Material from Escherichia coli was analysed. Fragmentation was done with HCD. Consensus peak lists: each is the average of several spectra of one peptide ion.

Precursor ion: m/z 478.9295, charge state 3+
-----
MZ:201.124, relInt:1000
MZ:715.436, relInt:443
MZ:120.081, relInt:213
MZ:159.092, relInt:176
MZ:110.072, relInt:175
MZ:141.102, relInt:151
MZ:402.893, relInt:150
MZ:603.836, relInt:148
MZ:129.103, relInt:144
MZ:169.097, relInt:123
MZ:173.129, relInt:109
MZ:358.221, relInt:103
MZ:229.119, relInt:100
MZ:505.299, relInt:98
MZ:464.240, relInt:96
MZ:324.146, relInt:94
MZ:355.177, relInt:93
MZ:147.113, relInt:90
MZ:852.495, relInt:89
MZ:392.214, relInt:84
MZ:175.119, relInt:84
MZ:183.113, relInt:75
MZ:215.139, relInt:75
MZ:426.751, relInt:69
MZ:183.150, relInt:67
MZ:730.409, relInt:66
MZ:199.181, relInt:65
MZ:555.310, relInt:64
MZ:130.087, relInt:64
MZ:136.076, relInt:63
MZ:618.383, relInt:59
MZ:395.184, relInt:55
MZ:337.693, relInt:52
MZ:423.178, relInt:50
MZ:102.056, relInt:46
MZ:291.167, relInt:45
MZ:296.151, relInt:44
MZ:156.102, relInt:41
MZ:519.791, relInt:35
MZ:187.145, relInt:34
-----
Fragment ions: 201.124 (a2), 715.436 (y7), 159.092 (immonium W), 110.072 (immonium H), 141.102 (PA-CO internal), 402.893 (y11+++), 603.836 (y11++), 129.103 (y1-H2O), 169.097 (PA internal), 358.221 (y7++), 229.119 (b2), 505.299 (y5), 324.146 (WH internal), 355.177 (PAW internal), 147.113 (y1), 852.495 (y8), 392.214 (y4), 215.139 (LT internal), 426.751 (y8++), 555.310 (y10++), 130.087 (y1-NH3), 618.383 (y6), 395.184 (AWH internal), 291.167 (y3), 296.151 (WH-CO internal), 519.791 (y9++), 187.145 (LT-CO internal)
Match: DLPAWHPLLTGSK (0.99)
Modifications: none
Formula: C67H103N17O18
Theoretical neutral mass: 1433.7667 Da
Matched intensity: 79%
Protein match: UPF0260 protein YcgN (ycgN, P0A8L5)
Residues: 106-118
Taxon: Escherichia coli
Residues the ladder does not order: D1-L2, G11-S12